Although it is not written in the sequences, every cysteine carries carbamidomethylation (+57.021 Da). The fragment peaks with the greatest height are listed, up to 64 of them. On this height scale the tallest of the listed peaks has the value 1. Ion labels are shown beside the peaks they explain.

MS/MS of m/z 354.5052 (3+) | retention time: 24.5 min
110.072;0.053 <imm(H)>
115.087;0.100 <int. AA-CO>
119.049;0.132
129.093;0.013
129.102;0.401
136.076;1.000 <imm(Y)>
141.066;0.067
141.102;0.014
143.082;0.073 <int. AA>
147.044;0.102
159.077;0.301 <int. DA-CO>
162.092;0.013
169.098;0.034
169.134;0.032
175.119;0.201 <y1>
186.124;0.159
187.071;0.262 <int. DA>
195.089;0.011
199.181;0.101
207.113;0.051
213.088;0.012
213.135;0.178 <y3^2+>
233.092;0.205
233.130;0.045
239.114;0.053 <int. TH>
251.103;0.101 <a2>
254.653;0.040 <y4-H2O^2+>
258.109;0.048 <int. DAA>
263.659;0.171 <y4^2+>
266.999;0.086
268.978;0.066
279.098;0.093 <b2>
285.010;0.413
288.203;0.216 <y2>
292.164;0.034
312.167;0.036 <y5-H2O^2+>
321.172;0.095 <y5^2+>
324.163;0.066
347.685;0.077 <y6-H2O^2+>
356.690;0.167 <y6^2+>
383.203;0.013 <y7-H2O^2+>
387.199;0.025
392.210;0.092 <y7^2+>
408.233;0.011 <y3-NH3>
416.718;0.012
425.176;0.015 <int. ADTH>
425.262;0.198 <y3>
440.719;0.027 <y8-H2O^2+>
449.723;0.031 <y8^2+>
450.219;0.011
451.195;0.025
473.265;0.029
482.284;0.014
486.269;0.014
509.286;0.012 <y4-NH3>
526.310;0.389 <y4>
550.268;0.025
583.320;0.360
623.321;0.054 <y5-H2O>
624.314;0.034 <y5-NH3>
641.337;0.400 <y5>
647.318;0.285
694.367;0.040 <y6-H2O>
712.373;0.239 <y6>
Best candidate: YDAADTHLR
Confidence in the match: 0.99
Also possible: n/a
Mods: none
Molecular formula: C45H68N14O16
Intensity explained: 63%
Backbone bonds with an ion: 8 of 8
From protein: Guanidinoacetate N-methyltransferase (GAMT, Q14353)
Residues: 27-35
Protein's organism: Homo sapiens
Neutral mass: 1060.494 Da
Residues whose order the peaks leave open: none

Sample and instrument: Sample species: Homo sapiens. Fragment ions were generated by HCD.